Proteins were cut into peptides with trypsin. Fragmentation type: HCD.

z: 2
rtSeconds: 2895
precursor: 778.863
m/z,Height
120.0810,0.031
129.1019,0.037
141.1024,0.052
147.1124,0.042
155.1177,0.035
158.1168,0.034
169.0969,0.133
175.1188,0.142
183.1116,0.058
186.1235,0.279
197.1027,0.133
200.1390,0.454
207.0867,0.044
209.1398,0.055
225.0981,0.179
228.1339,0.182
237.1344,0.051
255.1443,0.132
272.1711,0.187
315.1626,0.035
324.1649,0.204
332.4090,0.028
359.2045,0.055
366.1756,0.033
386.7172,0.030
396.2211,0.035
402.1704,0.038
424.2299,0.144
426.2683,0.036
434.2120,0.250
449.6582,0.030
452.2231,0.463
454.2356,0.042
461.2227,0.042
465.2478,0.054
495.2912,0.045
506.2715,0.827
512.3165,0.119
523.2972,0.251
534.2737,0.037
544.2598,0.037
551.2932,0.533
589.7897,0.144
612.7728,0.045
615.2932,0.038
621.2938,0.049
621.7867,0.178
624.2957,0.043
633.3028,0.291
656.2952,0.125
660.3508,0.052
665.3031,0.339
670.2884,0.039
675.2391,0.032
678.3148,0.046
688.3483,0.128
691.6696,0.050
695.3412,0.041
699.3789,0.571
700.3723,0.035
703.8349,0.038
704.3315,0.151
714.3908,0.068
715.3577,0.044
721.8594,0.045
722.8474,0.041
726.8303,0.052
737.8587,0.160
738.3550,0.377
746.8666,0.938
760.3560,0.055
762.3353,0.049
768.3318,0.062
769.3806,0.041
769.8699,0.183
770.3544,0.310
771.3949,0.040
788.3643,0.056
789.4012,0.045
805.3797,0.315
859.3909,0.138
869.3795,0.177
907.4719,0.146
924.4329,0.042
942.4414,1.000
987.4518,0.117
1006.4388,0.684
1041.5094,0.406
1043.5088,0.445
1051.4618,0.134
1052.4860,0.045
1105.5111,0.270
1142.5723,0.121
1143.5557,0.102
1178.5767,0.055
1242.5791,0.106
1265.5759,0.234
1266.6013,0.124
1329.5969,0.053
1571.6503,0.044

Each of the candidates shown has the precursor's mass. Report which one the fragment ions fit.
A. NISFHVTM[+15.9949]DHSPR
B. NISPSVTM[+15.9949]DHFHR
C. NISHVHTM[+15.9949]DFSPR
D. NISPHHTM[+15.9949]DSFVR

C fits best. The number of matched b and y ions is 10 for A, 9 for B, 20 for C and 9 for D.

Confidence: firm
Ion assignments:
m/z 175.12: y1
m/z 272.17: y2
m/z 359.20: y3
m/z 506.27: y4
m/z 621.29: y5
m/z 768.33: y6
m/z 869.38: y7
m/z 1006.44: y8
m/z 1105.51: y9
m/z 1242.58: y10
m/z 621.79: y10++
m/z 1329.60: y11
m/z 665.30: y11++
m/z 228.13: b2
m/z 315.16: b3
m/z 452.22: b4
m/z 551.29: b5
m/z 688.35: b6
m/z 789.40: b7
m/z 1051.46: b9
m/z 255.14: y2-NH3
m/z 704.33: y6-CH4SO
m/z 805.38: y7-CH4SO
m/z 942.44: y8-CH4SO
m/z 1041.51: y9-CH4SO
m/z 589.79: y10-CH4SO++
m/z 633.30: y11-CH4SO++
m/z 656.30: y11-H2O++
m/z 434.21: b4-H2O
m/z 771.39: b7-H2O
m/z 200.14: a2
m/z 424.23: a4
m/z 523.30: a5
m/z 746.87: parent-CH4SO++
m/z 770.35: parent-NH3++
m/z 197.10: int(SH-CO)
m/z 207.09: int(SH-H2O)
m/z 209.14: int(HV-CO)
m/z 225.10: int(SH)
m/z 237.13: int(HV)
m/z 324.16: int(SHV)
m/z 461.22: int(SHVH)
m/z 120.08: immonium F